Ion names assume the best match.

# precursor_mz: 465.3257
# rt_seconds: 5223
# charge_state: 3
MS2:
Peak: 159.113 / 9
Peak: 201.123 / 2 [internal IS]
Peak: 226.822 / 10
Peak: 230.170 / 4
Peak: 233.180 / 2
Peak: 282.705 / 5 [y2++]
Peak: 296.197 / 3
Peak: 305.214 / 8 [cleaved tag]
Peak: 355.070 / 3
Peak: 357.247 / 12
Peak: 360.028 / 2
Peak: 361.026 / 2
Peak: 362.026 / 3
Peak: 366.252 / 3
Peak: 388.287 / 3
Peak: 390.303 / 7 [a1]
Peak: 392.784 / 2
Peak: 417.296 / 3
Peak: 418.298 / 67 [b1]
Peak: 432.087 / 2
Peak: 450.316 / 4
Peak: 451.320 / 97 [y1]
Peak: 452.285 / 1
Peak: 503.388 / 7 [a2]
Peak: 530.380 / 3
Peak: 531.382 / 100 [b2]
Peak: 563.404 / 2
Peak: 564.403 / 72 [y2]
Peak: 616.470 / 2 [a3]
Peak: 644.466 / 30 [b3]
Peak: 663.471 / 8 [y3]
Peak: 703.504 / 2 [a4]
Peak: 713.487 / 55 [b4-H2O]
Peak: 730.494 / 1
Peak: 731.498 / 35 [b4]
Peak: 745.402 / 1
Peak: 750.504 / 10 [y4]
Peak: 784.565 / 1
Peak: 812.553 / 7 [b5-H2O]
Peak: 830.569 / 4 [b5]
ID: [TMTpro]-LIISVLK[TMTpro], weak; or [TMTpro]-LILSVIK[TMTpro], very weak
Mass alone cannot separate the I and L versions.
Observed mass: 1392.955 Da

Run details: Sample: Bdellovibrio bacteriovorus HD100. The sample: strain: HD100 and K-12 MG1655; material: cell pellet; genotype: wild type; medium: Ca/HEPES buffer. Protein digestion was performed with trypsin. The mass spectrometer was Orbitrap Fusion Lumos.